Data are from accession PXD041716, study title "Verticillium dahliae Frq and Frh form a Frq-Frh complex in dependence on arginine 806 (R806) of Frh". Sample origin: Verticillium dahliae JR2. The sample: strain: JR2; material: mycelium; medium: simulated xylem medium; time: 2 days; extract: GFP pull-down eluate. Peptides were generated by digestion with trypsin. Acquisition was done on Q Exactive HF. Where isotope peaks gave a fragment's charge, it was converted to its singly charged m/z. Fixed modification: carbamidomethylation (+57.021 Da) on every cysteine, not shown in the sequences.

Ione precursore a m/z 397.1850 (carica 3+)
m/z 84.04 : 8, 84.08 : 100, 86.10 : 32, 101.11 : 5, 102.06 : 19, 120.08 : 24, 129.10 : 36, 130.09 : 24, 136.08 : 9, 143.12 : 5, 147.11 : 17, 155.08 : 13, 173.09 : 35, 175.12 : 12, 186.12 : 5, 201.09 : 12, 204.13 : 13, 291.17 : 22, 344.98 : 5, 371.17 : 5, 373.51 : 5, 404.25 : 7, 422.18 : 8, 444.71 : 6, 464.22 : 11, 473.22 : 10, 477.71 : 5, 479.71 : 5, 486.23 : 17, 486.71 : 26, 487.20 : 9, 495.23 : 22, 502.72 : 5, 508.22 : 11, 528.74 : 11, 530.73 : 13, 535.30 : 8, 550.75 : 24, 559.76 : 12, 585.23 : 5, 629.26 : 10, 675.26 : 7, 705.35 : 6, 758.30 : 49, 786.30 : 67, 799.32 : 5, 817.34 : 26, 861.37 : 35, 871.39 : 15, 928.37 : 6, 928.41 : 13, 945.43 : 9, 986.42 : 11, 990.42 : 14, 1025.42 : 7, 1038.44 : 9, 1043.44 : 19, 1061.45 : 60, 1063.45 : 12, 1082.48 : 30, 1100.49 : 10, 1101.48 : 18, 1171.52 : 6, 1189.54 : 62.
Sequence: AETFVAEISGK and a calcium ion in place of two protons (+37.947 Da), position not fixed by the fragments
ID confidence: very likely
Precursor neutral mass: 1188.533 Da
Fragment matches: y1 147.11, y2 204.13, y3 291.17, y4 404.25, y7²⁺ 371.17, y8²⁺ 444.71, y9²⁺ 495.23, y10²⁺ 559.76, y10³⁺ 373.51, b2 201.09, b7 786.30, b9 986.42, b10 1043.44, y1-H2O 129.10, y1-NH3 130.09, y2-H2O 186.12, y8-NH3 871.39, y9-H2O²⁺ 486.23, y10-H2O 1100.49, y10-NH3 1101.48, y10-H2O²⁺ 550.75, b10-H2O 1025.42, a2 173.09, a7 758.30, parent 1189.54, E-H2O immonium 84.04, K-NH3 immonium 84.08, L/I immonium 86.10, K immonium 101.11, E immonium 102.06, F immonium 120.08